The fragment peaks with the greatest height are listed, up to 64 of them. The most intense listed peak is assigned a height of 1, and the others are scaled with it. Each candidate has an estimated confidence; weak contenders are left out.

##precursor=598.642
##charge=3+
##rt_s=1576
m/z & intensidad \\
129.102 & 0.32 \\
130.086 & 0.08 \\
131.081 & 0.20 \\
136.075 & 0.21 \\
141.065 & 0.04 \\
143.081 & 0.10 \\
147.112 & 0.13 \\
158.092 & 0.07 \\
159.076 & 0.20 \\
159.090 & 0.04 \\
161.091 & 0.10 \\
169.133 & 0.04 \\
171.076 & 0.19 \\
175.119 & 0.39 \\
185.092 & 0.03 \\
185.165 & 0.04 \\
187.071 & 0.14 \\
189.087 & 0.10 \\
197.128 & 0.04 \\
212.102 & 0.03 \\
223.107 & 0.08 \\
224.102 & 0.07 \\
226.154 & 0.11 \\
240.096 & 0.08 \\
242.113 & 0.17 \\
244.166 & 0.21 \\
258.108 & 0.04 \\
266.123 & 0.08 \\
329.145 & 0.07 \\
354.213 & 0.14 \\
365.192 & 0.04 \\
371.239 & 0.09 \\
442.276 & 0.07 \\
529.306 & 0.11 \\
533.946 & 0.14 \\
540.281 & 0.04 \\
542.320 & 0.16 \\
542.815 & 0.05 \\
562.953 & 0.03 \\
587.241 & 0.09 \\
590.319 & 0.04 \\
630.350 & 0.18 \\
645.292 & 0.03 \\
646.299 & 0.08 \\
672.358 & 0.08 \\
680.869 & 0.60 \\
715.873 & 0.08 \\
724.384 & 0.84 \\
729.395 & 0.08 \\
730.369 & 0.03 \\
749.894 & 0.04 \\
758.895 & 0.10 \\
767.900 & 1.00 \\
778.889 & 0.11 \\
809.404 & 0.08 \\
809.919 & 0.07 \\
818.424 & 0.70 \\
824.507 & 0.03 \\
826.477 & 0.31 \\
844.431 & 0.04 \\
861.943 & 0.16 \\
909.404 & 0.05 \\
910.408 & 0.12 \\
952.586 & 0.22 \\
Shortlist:
* ASTSSYNTRPVTSAPVR, probability 99%
Modified residues: none
Chemical formula: C75H124N24O27
Calculated monoisotopic mass: 1792.9068 Da
Cleavages seen: 12 of 16
Protein's organism: Phaeocystis antarctica
Residues whose order the peaks leave open: Y6-N7, T8-R9, P10-V11, P15-V16
Annotation: 131.081 -> a2, 136.075 -> Y immonium, 141.065 -> b2-18, 158.092 -> y1-17, 159.076 -> b2, 161.091 -> internal-ST-28, 169.133 -> internal-PV-28, 171.076 -> internal-ST-18, 175.119 -> y1, 189.087 -> internal-ST, 197.128 -> internal-PV, 242.113 -> b3-18, 329.145 -> b4-18, 354.213 -> y3-17, 371.239 -> y3, 442.276 -> y4, 529.306 -> y5, 542.320 -> y10^2, 630.350 -> y6, 672.358 -> y12-17^2, 680.869 -> y12^2, 715.873 -> y13-17^2, 724.384 -> y13^2, 758.895 -> y14-18^2, 767.900 -> y14^2, 818.424 -> y15^2, 826.477 -> y8, 861.943 -> y16^2

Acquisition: Taxon: Phaeocystis antarctica. The proteins were cleaved with trypsin. Recorded on Q Exactive.